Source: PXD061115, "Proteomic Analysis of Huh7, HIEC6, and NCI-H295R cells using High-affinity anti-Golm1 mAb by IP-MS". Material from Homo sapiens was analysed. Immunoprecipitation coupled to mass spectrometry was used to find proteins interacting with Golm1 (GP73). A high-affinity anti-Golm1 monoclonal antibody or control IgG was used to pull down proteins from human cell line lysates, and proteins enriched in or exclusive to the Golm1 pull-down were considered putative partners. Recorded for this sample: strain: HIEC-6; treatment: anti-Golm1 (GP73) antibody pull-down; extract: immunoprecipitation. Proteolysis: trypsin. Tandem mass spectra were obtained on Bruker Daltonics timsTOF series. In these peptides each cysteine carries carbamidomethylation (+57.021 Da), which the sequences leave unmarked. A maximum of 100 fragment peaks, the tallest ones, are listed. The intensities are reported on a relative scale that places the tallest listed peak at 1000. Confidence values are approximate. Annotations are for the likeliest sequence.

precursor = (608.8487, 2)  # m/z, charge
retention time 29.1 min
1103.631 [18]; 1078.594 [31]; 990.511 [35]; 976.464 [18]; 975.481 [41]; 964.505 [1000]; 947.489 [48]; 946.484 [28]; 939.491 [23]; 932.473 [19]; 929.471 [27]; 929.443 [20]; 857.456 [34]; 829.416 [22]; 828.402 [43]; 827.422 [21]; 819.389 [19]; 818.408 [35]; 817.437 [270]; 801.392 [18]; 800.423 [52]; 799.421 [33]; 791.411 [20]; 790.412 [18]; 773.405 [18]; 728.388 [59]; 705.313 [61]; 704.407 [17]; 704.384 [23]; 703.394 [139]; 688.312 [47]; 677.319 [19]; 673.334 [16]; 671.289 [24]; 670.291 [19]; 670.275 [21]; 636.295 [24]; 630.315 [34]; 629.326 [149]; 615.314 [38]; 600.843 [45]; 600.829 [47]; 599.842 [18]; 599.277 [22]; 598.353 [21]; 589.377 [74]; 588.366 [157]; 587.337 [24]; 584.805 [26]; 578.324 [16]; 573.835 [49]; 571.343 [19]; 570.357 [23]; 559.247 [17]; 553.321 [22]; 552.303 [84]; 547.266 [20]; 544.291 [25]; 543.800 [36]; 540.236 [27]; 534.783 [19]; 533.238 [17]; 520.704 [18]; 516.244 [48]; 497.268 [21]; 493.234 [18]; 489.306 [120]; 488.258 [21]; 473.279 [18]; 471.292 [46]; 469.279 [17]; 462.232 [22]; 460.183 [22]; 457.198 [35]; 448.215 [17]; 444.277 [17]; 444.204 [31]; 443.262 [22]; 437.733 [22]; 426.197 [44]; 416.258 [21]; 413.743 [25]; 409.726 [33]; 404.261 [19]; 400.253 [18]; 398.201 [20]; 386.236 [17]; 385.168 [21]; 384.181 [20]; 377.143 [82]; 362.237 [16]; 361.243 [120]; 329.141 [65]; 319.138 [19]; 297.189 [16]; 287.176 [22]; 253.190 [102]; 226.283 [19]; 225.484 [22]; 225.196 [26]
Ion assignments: -
Peptide: unidentified
Neutral mass: 1215.683 Da